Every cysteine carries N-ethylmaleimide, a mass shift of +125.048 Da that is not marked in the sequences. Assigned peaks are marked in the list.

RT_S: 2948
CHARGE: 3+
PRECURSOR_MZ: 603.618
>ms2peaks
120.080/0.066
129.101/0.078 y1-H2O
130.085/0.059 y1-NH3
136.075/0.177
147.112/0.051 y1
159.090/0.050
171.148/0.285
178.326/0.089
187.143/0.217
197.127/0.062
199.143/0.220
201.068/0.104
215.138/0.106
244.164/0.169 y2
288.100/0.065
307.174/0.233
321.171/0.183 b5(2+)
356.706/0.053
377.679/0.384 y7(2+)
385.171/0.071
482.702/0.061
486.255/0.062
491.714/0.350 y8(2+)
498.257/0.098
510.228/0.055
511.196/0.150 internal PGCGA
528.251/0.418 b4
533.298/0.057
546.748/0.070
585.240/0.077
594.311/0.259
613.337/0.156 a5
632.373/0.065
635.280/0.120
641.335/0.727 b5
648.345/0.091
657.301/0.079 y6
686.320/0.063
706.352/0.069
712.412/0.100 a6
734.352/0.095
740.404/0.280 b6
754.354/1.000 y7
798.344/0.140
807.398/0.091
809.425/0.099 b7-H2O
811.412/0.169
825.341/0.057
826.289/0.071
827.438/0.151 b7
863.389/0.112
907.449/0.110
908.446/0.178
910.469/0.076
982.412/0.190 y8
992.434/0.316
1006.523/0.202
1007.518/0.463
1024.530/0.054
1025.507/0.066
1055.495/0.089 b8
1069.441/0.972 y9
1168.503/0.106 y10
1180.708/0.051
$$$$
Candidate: ERQNLVSCPGCGAPK 99%
Molecular formula: C75H121N23O25S2
Calculated mass: 1807.8345 Da
Matched intensity: 53%
Protein: Large ribosomal subunit protein bL32m (AAT19DRAFT_16642, A0A2T0A3X6)
Residues: 92-106
Residues whose order the peaks leave open: E1-N4, G10-A13

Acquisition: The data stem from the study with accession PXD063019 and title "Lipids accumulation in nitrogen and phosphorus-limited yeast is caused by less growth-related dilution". Species in the dataset: Yarrowia lipolytica and Rhodotorula toruloides. Peptides were generated by digestion with trypsin. Dissociation method: HCD.